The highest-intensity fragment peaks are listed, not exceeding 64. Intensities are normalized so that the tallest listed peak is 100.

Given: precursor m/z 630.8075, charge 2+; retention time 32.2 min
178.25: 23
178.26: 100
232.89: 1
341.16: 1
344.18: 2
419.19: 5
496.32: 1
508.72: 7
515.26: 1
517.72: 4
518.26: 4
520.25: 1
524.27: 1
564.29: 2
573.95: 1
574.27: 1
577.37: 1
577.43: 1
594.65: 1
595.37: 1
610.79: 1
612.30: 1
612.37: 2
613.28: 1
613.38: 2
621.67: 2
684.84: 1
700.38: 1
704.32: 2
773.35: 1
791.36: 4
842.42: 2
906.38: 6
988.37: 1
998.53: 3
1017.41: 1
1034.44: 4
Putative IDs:
1. LLQDSGEVRED 99%
Monoisotopic mass: 1259.5994 Da | Explained intensity: 23% | Bonds covered: 9 of 10 | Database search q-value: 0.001 | Source protein: Eukaryotic translation initiation factor 5A-1 (EIF5A, P63241) | Protein's organism: Homo sapiens | Observed mass: 1259.600 Da | Residues the ladder does not order: G6-E7
Matched peaks:
178.25: 23 [unknown]
178.26: 100 [unknown]
232.89: 1 [unknown]
341.16: 1 [unknown]
344.18: 2 [unknown]
419.19: 5 [y3]
496.32: 1 [unknown]
508.72: 7 [y9-H2O++]
515.26: 1 [unknown]
517.72: 4 [y9++]
518.26: 4 [y4]
520.25: 1 [unknown]
524.27: 1 [unknown]
564.29: 2 [b10++]
573.95: 1 [unknown]
574.27: 1 [y10++]
577.37: 1 [unknown]
577.43: 1 [unknown]
594.65: 1 [unknown]
595.37: 1 [unknown]
610.79: 1 [unknown]
612.30: 1 [unknown]
612.37: 2 [unknown]
613.28: 1 [unknown]
613.38: 2 [unknown]
621.67: 2 [unknown]
684.84: 1 [unknown]
700.38: 1 [unknown]
704.32: 2 [y6]
773.35: 1 [y7-H2O]
791.36: 4 [y7]
842.42: 2 [b8]
906.38: 6 [y8]
988.37: 1 [unknown]
998.53: 3 [b9]
1017.41: 1 [y9-NH3]
1034.44: 4 [y9]

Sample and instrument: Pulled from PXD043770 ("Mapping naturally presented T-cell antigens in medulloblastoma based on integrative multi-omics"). Origin (species): Homo sapiens. Experimental condition: material: brain tumor tissue; clinical group: medulloblastoma; extract: HLA class I immunoprecipitation (W6/32). Proteolytic digestion was not part of the sample preparation. Instrument = Orbitrap Fusion Lumos; fragmentation = CID.